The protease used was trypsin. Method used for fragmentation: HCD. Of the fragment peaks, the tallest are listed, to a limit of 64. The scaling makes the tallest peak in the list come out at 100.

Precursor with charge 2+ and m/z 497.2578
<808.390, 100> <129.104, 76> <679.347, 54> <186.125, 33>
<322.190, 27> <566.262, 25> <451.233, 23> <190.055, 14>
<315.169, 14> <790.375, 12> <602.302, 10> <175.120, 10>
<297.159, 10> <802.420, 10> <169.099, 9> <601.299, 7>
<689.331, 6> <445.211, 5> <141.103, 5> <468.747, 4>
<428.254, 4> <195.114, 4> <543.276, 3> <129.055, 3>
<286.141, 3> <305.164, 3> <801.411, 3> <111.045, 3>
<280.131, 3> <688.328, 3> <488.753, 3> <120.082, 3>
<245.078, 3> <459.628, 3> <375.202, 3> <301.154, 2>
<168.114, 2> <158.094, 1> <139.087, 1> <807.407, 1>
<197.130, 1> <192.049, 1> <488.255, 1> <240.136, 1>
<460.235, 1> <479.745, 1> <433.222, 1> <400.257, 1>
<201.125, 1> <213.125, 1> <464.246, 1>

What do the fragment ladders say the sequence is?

The 2+ precursor ion, m/z 497.2578, has neutral mass 992.501 Da.

y ions, from the C-terminus, starting at water plus a proton (19.018):
y1 175.120: +156.102 = R
y2 322.190: +147.070 = F
y3 451.233: +129.043 = E
y4 566.262: +115.029 = a gap consistent with D
y5 679.347: +113.085 = L/I
y6 808.390: +129.043 = E
From the end of the y ladder to the whole peptide (MH+): 185.12 = a gap consistent with G + K

Reading the b ions from the N-terminus, with a proton (1.007) as the start:
b2 186.125: +185.118 = a gap consistent with G + K
b3 315.169: +129.044 = E
b4 428.254: +113.085 = L/I
b5 543.276: +115.022 = a gap consistent with D
Step from the final b ion to the whole peptide (MH+ - H2O): 432.22 = a stretch of undetermined residues

Sequence with mass gaps: [gap 185.118]EL[gap 115.022]EFR. L = Leu or Ile.

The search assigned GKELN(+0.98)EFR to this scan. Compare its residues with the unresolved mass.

185.118 = GK (calculated 185.116)
115.022 = N(+0.98) (calculated 115.027)
The peptide's calculated mass is 992.493 Da.

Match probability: 99%
Fragment matches: 120.082 immonium F, 158.094 y1-NH3, 168.114 b2-H2O, 169.099 b2-NH3, 175.120 y1, 186.125 b2, 245.078 N(+0.98)E internal, 297.159 b3-H2O, 305.164 y2-NH3, 315.169 b3, 322.190 y2, 400.257 a4, 428.254 b4, 433.222 y3-H2O, 451.233 y3, 460.235 y7-NH3(2+), 468.747 y7(2+), 488.255 precursor-H2O(2+), 543.276 b5, 566.262 y4, 679.347 y5, 790.375 y6-H2O, 808.390 y6